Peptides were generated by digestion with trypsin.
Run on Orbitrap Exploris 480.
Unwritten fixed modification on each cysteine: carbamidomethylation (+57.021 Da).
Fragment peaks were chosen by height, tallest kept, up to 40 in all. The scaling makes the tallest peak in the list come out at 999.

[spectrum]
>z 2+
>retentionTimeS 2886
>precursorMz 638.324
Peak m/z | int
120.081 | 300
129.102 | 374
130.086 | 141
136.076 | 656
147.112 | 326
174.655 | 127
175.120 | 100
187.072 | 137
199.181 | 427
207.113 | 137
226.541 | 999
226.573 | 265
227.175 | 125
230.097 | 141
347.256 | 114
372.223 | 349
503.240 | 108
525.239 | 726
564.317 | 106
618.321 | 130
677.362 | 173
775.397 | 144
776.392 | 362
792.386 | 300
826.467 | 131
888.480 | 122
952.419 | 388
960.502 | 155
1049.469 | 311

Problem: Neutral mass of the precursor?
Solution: Mass (neutral) 1274.633 Da, computed as (m/z − 1.00728) × 2.

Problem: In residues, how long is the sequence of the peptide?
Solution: Residue count: 12.

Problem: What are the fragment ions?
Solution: 120.081 [immonium F], 129.102 [y1-H2O], 130.086 [y1-NH3], 147.112 [y1], 199.181 [a2], 227.175 [b2], 372.223 [y4], 525.239 [y10^2], 677.362 [y7], 792.386 [y8], 952.419 [y9], 1049.469 [y10]

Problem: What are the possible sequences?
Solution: IIPCDFGTPGAK
Match confidence: almost certain
Other possibilities: n/a